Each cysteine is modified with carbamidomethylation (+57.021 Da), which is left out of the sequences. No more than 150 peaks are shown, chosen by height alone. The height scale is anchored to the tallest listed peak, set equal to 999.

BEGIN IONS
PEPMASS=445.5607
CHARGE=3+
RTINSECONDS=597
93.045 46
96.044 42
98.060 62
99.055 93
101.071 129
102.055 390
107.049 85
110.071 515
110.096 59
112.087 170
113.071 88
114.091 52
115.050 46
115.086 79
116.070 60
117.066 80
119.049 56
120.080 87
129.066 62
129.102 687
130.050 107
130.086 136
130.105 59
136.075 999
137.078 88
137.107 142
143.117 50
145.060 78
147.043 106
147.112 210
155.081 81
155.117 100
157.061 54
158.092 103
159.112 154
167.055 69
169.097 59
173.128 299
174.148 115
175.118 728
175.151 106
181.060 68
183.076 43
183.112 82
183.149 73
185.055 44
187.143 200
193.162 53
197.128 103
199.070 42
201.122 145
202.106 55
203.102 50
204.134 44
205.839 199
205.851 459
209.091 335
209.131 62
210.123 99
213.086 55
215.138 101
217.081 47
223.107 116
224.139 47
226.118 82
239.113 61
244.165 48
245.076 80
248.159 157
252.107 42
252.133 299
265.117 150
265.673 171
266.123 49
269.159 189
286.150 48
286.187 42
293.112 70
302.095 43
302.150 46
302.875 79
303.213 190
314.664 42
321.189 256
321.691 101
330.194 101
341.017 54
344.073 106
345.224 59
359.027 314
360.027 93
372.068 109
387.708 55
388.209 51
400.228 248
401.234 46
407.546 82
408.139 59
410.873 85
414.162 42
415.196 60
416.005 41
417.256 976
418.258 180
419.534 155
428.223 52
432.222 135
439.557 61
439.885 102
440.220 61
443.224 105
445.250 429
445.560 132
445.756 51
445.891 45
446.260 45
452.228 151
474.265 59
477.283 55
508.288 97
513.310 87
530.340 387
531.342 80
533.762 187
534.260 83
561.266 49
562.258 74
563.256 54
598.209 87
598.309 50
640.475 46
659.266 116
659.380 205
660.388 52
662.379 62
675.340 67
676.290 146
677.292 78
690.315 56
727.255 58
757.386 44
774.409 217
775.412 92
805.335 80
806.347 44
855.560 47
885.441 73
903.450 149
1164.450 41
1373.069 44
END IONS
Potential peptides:
1. [+26.0157]-NKYEDEINKR, fairly confident, 90%
Precursor mass error: -1.8 ppm | Intensity explained: 48% | Bonds covered: 8 of 9 | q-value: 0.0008 | Order taken from the database: N1-K2
Matched peaks:
| m/z | ion |
|---|---|
| 102.055 | Imm-E |
| 112.087 | Imm-R-NH3 |
| 113.071 | a1 |
| 136.075 | Imm-Y |
| 137.078 | Imm-Y iso1 |
| 158.092 | y1-NH3 |
| 175.118 | y1 |
| 209.131 | y3^2+ |
| 217.081 | int. ED-CO |
| 245.076 | int. ED |
| 252.133 | b2-NH3 |
| 265.117 | int. YE-CO |
| 265.673 | y4^2+ |
| 266.123 | int. YE-CO iso1 |
| 269.159 | b2 |
| 286.187 | y2-NH3 |
| 293.112 | int. YE |
| 303.213 | y2 |
| 321.189 | y5-H2O^2+ |
| 321.691 | y5-H2O^2+ iso1 |
| 330.194 | y5^2+ |
| 387.708 | y6^2+ |
| 388.209 | y6^2+ iso1 |
| 400.228 | y3-NH3 |
| 401.234 | y3-NH3 iso1 |
| 408.139 | int. YED |
| 415.196 | b3-NH3 |
| 417.256 | y3 |
| 418.258 | y3 iso1 |
| 432.222 | b3 |
| 439.557 | parent-H2O^3+ |
| 439.885 | parent-NH3^3+ |
| 440.220 | parent-NH3^3+ iso1 |
| 443.224 | y7-H2O^2+ |
| 445.560 | parent^3+ |
| 445.891 | parent^3+ iso1 |
| 452.228 | y7^2+ |
| 513.310 | y4-NH3 |
| 530.340 | y4 |
| 531.342 | y4 iso1 |
| 533.762 | y8^2+ |
| 534.260 | y8^2+ iso1 |
| 561.266 | b4 |
| 659.266 | b5-NH3 |
| 659.380 | y5 |
| 660.388 | y5 iso1 |
| 676.290 | b5 |
| 677.292 | b5 iso1 |
| 757.386 | y6-NH3 |
| 774.409 | y6 |
| 775.412 | y6 iso1 |
| 805.335 | b6 |
| 885.441 | y7-H2O |
| 903.450 | y7 |

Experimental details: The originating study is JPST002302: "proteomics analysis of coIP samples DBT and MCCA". Taxon: Mus musculus. Sample conditions: genotype: wild type; treatment: anti-MCCA antibody pull-down. The proteins were cleaved with trypsin. Spectra were recorded on Q Exactive using HCD fragmentation.